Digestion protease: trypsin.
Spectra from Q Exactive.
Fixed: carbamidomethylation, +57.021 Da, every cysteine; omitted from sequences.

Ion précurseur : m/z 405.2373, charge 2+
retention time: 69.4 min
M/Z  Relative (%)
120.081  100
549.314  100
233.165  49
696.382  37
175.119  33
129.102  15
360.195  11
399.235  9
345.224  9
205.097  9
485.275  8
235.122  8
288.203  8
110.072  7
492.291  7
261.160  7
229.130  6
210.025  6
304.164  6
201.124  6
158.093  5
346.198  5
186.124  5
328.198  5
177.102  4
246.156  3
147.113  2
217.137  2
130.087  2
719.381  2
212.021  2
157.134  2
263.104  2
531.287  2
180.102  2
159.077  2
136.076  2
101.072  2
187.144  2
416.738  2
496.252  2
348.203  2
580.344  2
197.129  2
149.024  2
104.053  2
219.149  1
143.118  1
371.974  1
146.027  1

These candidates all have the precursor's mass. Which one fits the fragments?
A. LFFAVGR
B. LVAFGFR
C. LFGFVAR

C = LFGFVAR. Looking at matched b and y ions, we get 4 for A, 2 for B and 7 for C.

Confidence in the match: 0.99
Fragment matches: 120.081 (immonium F) | 158.093 (y1-NH3+) | 175.119 (y1+) | 177.102 (int FG-CO) | 205.097 (int FG) | 229.130 (y2-NH3+) | 233.165 (a2+) | 246.156 (y2+) | 261.160 (b2+) | 304.164 (int GFV) | 328.198 (y3-NH3+) | 345.224 (y3+) | 492.291 (y4+) | 549.314 (y5+) | 696.382 (y6+)